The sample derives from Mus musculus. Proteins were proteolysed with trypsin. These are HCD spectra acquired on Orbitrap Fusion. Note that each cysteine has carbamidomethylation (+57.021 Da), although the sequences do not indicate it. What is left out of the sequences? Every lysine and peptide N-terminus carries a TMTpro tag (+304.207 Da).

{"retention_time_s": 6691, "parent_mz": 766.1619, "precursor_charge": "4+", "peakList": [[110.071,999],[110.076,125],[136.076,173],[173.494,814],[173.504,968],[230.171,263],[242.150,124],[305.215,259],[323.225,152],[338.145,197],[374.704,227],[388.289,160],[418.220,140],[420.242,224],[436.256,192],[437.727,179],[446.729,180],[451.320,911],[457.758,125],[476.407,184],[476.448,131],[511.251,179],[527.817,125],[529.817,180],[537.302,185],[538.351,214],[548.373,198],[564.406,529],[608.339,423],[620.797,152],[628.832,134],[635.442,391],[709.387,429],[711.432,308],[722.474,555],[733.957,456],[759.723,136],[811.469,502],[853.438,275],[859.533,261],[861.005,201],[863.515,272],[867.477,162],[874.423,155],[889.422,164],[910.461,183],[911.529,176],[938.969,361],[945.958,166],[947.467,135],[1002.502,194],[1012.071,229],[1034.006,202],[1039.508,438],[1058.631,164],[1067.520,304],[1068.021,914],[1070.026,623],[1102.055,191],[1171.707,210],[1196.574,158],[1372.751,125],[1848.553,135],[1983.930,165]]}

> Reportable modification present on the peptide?
No, nothing to report.

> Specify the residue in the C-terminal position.
Lysine, K.

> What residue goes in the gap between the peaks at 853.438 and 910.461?
The spacing of 57.023 matches glycine (G), whose residue mass is 57.021.

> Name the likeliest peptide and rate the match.
MTATGSGENSTVAEHLIAQHSAIK
P(correct): 0.99

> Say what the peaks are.
451.320 is y1+ +K, 564.406 is y2+ +I, 635.442 is y3+ +A, 722.474 is y4+ +S, 859.533 is y5+ +H, 1058.631 is y7+ +AQ, 529.817 is y7++, 1171.707 is y8+ +I, 711.432 is y10++ +HL, 811.469 is y12++ +AE, 861.005 is y13++ +V, 911.529 is y14++ +T, 1012.071 is y16++ +NS, 436.256 is b1+ +M, 537.302 is b2+ +T, 608.339 is b3+ +A, 709.387 is b4+ +T, 853.438 is b6+ +GS, 910.461 is b7+ +G, 1039.508 is b8+ +E, 889.422 is b15++, 945.958 is b16++ +L, 1002.502 is b17++ +I, 1102.055 is b19++ +AQ, 338.145 is internal AEH, 110.071 is imm H, 305.215 is intact tag

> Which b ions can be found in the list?
b1, b2, b3, b4, b6, b7, b8, b15, b16, b17 and b19.